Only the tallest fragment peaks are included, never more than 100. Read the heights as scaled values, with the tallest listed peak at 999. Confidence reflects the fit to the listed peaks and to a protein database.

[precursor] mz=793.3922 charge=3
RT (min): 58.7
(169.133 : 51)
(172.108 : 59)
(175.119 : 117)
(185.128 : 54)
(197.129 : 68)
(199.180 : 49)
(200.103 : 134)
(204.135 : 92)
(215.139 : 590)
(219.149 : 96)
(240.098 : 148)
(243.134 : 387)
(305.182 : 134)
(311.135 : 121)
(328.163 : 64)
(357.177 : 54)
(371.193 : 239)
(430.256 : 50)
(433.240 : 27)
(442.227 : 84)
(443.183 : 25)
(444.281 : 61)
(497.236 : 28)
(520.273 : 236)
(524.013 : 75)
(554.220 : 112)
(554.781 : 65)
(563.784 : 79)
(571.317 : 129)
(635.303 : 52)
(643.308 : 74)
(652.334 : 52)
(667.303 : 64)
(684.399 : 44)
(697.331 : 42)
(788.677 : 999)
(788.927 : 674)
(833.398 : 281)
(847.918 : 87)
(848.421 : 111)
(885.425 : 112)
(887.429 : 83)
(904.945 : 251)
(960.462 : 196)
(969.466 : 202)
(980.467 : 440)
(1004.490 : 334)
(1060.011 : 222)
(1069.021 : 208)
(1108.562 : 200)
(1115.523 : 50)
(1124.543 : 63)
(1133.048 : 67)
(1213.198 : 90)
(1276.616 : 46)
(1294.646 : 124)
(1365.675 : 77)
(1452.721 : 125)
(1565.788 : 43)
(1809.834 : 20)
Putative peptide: LEQAQNELSAWKFTPDSQTGK - very strong, 99%
Formula: C104H160N28O36
Theoretical neutral mass: 2377.1550 Da
Explained intensity: 56%
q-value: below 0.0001
Source protein: Pre-mRNA-splicing regulator WTAP (Wtap, Q9ER69)
Protein positions: 135-155
Stretches of unproven order: T14-P15, G20-K21
Labelled peaks:
172.108 → internal QA-CO
200.103 → internal QA
204.135 → y2+
215.139 → a2+
243.134 → b2+
305.182 → y3+
328.163 → internal QAQ
357.177 → internal NEL
371.193 → b3+
433.240 → y4+
442.227 → b4+
520.273 → y5+
554.781 → y10++
635.303 → y6+
667.303 → b6-NH3+
833.398 → y8+
847.918 → y15++
848.421 → y15++ isotope
904.945 → y16++
960.462 → y17-NH3++
980.467 → y9+
1004.490 → y18++
1060.011 → y19-NH3++
1108.562 → y10+
1124.543 → y20-NH3++
1133.048 → y20++
1276.616 → y11-H2O+
1294.646 → y11+
1365.675 → y12+
1452.721 → y13+
1565.788 → y14+

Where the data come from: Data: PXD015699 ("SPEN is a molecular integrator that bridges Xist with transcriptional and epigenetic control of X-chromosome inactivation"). The biological source of the sample is Mus musculus. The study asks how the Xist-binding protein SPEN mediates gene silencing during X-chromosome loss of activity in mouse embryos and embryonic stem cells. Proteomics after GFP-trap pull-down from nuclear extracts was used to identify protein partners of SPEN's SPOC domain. Sample details: material: nuclear extract; extract: GFP-trap immunoprecipitate. The sample was digested using trypsin. Instrument: Q Exactive HF-X (fragmentation by HCD).